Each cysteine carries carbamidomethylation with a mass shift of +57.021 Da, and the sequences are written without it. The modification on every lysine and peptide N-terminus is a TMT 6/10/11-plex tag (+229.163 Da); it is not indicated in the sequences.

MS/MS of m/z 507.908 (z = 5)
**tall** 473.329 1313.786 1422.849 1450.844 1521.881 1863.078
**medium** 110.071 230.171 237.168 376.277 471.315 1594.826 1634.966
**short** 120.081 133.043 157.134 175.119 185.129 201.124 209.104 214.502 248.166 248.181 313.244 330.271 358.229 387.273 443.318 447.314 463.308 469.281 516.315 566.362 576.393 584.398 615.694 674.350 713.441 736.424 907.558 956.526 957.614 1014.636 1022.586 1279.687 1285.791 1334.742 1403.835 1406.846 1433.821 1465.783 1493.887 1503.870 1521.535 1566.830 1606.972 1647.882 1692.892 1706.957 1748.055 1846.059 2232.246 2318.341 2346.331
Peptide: QIIEQDKHALLDVTPK, probability 99%
Molecular formula: C106[13C]12H198N25[15N]3O32; Intensity explained: 86%; Cleavages seen: 13 of 15; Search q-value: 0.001; Protein match: Tight junction protein 2 (TJP2, Q9UDY2); Residues: 781-796
Fragment annotation:
1863.078  b12
473.329  y2
1450.844  b8
1521.881  b9
1422.849  a8
1313.786  b7
376.277  y1
1634.966  b10
237.168  y2++
230.171  tag ion
110.071  immonium H
471.315  b2
1493.887  a9
1606.972  a10
358.229  b1
956.526  b6
584.398  b3
1748.055  b11
713.441  b4
1014.636  y7
1846.059  b12-NH3
1285.791  a7
1433.821  b8-NH3
566.362  int. KHA
1503.870  b9-H2O
209.104  int. HA
201.124  int. VT
157.134  int. AL-CO
185.129  int. AL
443.318  a2

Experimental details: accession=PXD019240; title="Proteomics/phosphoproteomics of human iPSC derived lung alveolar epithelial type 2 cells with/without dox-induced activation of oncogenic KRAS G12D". Organism: Homo sapiens. Experimental condition: strain: iPSC line with NKX2-1 GFP and SFTPC tdTomato reporters; material: iPSC-derived alveolar epithelial type 2 cells; genotype: doxycycline-inducible KRAS G12D in AAVS1; extract: whole proteome; tmt mix: doxycycline vs vehicle. The proteins had been digested by trypsin. Spectra were acquired on Q Exactive HF-X. The peak lists were processed by MaxQuant, which moves fragments of known charge to their 1+ m/z.